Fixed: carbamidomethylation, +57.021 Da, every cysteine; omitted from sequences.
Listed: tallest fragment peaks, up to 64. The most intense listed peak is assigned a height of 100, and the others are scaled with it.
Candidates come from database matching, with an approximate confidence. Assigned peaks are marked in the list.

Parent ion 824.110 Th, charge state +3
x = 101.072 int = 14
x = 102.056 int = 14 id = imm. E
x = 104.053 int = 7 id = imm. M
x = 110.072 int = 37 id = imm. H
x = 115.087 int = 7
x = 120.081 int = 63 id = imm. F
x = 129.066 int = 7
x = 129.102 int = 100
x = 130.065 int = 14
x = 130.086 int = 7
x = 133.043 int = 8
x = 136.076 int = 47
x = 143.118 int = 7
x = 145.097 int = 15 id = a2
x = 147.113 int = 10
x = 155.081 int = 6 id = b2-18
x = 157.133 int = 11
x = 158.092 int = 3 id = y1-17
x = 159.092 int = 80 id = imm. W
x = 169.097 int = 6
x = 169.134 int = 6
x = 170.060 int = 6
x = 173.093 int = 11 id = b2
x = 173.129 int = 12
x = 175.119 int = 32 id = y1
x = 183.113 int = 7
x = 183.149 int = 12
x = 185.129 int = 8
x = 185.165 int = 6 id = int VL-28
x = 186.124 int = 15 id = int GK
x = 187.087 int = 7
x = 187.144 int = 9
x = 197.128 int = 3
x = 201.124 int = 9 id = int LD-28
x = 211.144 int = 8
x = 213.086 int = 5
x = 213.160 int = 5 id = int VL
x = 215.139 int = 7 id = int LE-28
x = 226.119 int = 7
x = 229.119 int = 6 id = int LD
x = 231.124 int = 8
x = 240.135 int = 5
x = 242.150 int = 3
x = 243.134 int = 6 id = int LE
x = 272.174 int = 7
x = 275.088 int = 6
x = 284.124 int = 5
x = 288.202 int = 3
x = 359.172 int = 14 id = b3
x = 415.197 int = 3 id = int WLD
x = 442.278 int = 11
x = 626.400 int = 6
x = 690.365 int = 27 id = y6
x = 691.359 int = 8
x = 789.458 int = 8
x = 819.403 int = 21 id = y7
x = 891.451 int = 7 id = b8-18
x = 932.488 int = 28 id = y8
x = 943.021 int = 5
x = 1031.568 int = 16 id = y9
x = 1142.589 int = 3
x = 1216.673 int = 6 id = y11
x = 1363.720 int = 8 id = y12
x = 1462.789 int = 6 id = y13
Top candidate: TAWLDGKHVVFGKVLEGMEVVR - 0.90
Formula: C113H180N30O30S
Bonds covered: 10 of 21
Taxon: Homo sapiens

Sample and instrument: Organism(s): Homo sapiens. Primary PBMCs stimulated and dexamethasone-treated; nuclear proteins extracted and fractionated into four fractions; shotgun LC-MS/MS on a Q Exactive. Recorded for this sample: material: peripheral blood mononuclear cells; treatment: inflammatory stimulation plus dexamethasone; extract: nuclear proteins; method: Q Exactive LC-MS/MS. Digest: trypsin. Fragmentation | HCD.